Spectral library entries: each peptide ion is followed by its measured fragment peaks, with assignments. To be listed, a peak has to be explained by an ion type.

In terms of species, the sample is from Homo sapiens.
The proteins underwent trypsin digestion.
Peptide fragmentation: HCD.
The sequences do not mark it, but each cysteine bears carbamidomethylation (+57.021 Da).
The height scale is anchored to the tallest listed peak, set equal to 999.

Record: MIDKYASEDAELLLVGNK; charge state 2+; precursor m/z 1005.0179
104.053 93 Imm-M
129.103 822 y1-H2O+
130.087 73 y1-NH3+
136.076 36 Imm-Y
147.113 203 y1+
185.165 65 int(LV-CO)
213.160 60 int(LV)
217.137 571 a2+
227.176 66 int(LL)
244.130 929 y2-NH3+
261.156 181 y2+
301.151 56 y3-NH3+
318.178 999 y3+
357.214 97 int(IDK)
360.159 355 b3+
400.219 32 y4-NH3+
407.193 77 int(DKY)
417.246 599 y4+
450.235 57 int(KYAS)
470.245 32 b4-H2O+
478.232 106 int(DKYA)
488.254 333 b4+
530.331 516 y5+
623.326 126 a5+
627.270 176 b11++
633.306 280 b5-H2O+
643.415 324 y6+
651.317 617 b5+
683.815 120 b12++
694.362 35 a6+
722.355 446 b6+
756.500 164 y7+
791.380 134 b7-H2O+
809.390 97 b7+
825.442 291 y15++
882.953 206 y16++
885.541 94 y8+
938.430 77 b8+
956.579 226 y9+
996.013 98 prec-H2O++
1053.459 83 b9+
1071.605 203 y10+
1124.489 27 b10+
1200.646 223 y11+
1253.536 173 b11+
1287.680 632 y12+
1358.719 760 y13+
1366.621 154 b12+
1479.708 155 b13+
1504.761 65 y14-NH3+
1521.782 539 y14+
1592.791 113 b14+
1691.859 56 b15+
1764.911 52 y16+
Confidence: firm, 99%

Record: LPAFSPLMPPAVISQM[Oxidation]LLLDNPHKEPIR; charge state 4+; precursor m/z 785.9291
120.080 149 Imm-F
141.102 110 int(PA-CO)
169.097 244 int(PA)
173.128 103 int(IS-CO)
175.118 338 y1+
183.149 189 a2+
195.112 106 int(PP)
201.123 151 int(IS)
211.143 250 b2+
212.102 100 int(NP)
216.097 242 int(SQ)
227.175 111 int(LL)
233.131 98 int(M[Oxidation]L-CO)
235.118 89 int(PH)
261.126 89 int(M[Oxidation]L)
266.149 481 int(PPA)
268.166 193 int(PAV)
306.144 90 int(AFS)
316.165 150 int(PAF)
342.183 148 int(PLM)
363.133 163 int(SQM[Oxidation])
365.217 382 int(PPAV)
385.255 466 y3+
390.229 224 y6++
403.197 270 int(PAFS)
429.247 105 b4+
438.754 151 y7++
476.215 145 int(ISQM[Oxidation])
478.301 130 int(PPAVI)
495.777 189 y8++
514.296 317 y4+
516.281 198 b5+
565.334 92 int(PPAVIS)
609.829 238 y10++
613.331 165 b6+
642.391 242 y5+
666.374 292 y11++
722.918 185 y12++
723.417 215 y12++ M+1
726.416 612 b7+
762.086 309 y20+++
764.434 314 y13-CH4SO++
796.432 198 y13++
829.458 132 a8+
839.443 139 b8-H2O+
851.951 98 y14-NH3++
857.455 999 b8+
871.980 340 y15-CH4SO++
876.504 479 y7+
903.976 421 y15++
928.515 239 y16-CH4SO++
960.518 217 y16++
990.547 434 y8+
1010.044 107 y17++
1062.100 162 y19-CH4SO++
1062.596 271 y19-CH4SO++ M+1
1094.095 173 y19++
1105.576 298 y9+
1122.594 288 b11+
1142.619 141 y20++
1218.654 478 y10+
1221.659 160 b12+
1331.748 222 y11+
1444.807 117 y12+
Confidence: firm, 98%

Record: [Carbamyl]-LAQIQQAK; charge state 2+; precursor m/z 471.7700
129.102 999 a1+
130.086 246 y1-NH3+
147.112 384 y1+
157.096 537 b1+
200.102 217 int(AQ)
200.138 93 a2+
201.123 115 y2-NH3+
218.149 572 y2+
228.133 220 b2+
242.148 91 int(QI)
257.122 32 int(QQ)
313.186 205 int(AQI)
328.197 119 a3+
329.181 133 y3-NH3+
339.165 39 b3-NH3+
346.208 157 y3+
356.191 41 b3+
370.206 87 int(QIQ)
441.245 40 int(AQIQ)
456.254 216 y4-H2O+
457.237 281 y4-NH3+
474.265 298 y4+
587.348 618 y5+
698.383 348 y6-NH3+
715.405 335 y6+
769.414 75 y7-NH3+
786.443 710 y7+
Confidence: firm, 99%